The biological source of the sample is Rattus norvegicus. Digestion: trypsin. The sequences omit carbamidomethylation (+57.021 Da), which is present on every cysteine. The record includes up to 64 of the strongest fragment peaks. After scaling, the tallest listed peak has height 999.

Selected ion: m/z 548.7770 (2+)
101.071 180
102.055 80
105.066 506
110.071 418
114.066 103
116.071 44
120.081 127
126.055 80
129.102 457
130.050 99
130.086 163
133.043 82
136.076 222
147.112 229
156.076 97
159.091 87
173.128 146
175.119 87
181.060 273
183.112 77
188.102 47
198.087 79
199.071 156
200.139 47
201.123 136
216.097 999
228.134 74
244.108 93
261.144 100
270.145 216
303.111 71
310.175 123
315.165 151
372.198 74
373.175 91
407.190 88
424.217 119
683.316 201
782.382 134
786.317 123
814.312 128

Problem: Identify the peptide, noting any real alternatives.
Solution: SQVVAGMNYK
Estimated confidence: 99%

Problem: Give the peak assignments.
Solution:
m/z 101.071: Q immonium
m/z 129.102: y1-H2O
m/z 130.086: y1-NH3
m/z 136.076: Y immonium
m/z 147.112: y1
m/z 188.102: a2
m/z 198.087: b2-H2O
m/z 199.071: b2-NH3
m/z 216.097: b2
m/z 228.134: int VAG
m/z 303.111: int GMN
m/z 310.175: y2
m/z 315.165: b3
m/z 407.190: y3-NH3
m/z 424.217: y3
m/z 683.316: y6
m/z 782.382: y7

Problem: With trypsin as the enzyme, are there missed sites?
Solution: It has none.

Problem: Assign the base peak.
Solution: m/z 216.097 is labelled b2, which refers to the first 2 residues (SQ), charge 1+.

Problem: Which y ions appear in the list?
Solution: y1, y2, y3, y6 and y7.

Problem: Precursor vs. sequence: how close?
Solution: The calculated m/z is 548.7764, so the error is +1.1 ppm.